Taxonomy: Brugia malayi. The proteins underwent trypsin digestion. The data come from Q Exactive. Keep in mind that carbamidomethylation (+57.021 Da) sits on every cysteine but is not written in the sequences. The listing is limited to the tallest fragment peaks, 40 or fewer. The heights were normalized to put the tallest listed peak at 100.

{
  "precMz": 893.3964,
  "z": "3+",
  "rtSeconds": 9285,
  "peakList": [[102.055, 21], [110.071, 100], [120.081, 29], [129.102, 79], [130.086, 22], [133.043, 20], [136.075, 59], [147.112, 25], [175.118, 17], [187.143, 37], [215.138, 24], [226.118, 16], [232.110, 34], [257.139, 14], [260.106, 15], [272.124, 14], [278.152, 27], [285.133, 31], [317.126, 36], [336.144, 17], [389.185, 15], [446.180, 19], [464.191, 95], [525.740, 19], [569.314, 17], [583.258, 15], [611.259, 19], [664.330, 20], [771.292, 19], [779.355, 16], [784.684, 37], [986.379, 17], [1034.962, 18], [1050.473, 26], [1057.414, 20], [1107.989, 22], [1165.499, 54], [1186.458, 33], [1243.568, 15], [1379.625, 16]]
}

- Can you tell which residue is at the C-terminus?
  Residue: lysine (K).

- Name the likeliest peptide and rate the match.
  YYHFCSQAELTIDGVDDKEEMK 99%

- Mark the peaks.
  E immonium	102.055
H immonium	110.071
F immonium	120.081
y1-H2O	129.102
y1-NH3	130.086
C(cam) immonium	133.043
Y immonium	136.075
y1	147.112
int LT-CO	187.143
int LT	215.138
int HF-CO	257.139
y4-NH3^2+	260.106
int DGV	272.124
y2	278.152
int HF	285.133
y3-H2O	389.185
b3-H2O	446.180
b3	464.191
y9^2+	525.740
y10^2+	583.258
b4	611.259
y5	664.330
b5	771.292
y6	779.355
y20^3+	784.684
b7	986.379
y9	1050.473
b8	1057.414
y19^2+	1107.989
y10	1165.499
b9	1186.458
y12	1379.625